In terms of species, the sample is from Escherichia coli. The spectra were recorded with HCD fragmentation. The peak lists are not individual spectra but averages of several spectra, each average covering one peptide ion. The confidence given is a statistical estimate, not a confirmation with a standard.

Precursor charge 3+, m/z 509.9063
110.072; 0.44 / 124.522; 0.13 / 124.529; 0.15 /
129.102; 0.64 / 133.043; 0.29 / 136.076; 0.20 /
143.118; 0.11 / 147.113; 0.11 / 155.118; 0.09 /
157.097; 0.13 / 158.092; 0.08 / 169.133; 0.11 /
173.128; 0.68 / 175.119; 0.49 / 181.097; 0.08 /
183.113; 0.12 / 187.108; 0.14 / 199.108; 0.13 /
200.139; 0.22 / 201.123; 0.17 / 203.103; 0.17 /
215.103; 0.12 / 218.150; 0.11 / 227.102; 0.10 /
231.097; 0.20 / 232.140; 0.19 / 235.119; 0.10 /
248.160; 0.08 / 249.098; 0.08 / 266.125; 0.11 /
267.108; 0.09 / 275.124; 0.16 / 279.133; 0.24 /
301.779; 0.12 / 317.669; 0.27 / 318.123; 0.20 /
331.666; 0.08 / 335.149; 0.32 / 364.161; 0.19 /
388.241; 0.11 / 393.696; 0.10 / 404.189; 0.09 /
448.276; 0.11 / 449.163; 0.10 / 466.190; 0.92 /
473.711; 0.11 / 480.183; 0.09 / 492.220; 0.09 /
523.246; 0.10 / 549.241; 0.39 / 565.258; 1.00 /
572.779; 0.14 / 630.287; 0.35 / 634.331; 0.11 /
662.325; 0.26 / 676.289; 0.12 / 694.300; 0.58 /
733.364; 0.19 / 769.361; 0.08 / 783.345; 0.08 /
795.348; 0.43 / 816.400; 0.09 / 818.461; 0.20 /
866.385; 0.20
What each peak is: 175.12 = y1 +R; 335.15 = y2 +C[+57.0215]; 466.19 = y3 +M; 565.26 = y4 +V; 694.30 = y5 +E; 795.35 = y6 +T; 866.39 = y7 +A; 227.10 = b2 +PE; 364.16 = b3 +H; 492.22 = b4 +Q; 549.24 = b5 +G; 275.12 = b5^2; 662.33 = b6 +L; 331.67 = b6^2; 733.36 = b7 +A; 158.09 = y1-NH3; 318.12 = y2-NH3; 449.16 = y3-NH3; 676.29 = y5-H2O; 816.40 = b8-H2O; 523.25 = b10-NH3^2; 199.11 = a2; 634.33 = a6; 203.10 = int. TE-CO; 231.10 = int. TE; 249.10 = int. EH-H2O; 266.13 = int. HQ; 267.11 = int. EH; 110.07 = immonium H; 133.04 = immonium C(cam)
Assignment: PEHQGLATEVMC[+57.0215]R (99%)
Modifications: carbamidomethylation on C12 | Chemical formula: C62H102N20O21S2 | Matched intensity: 57% | Protein: Selenide, water dikinase (selD, P16456) | Organism: Escherichia coli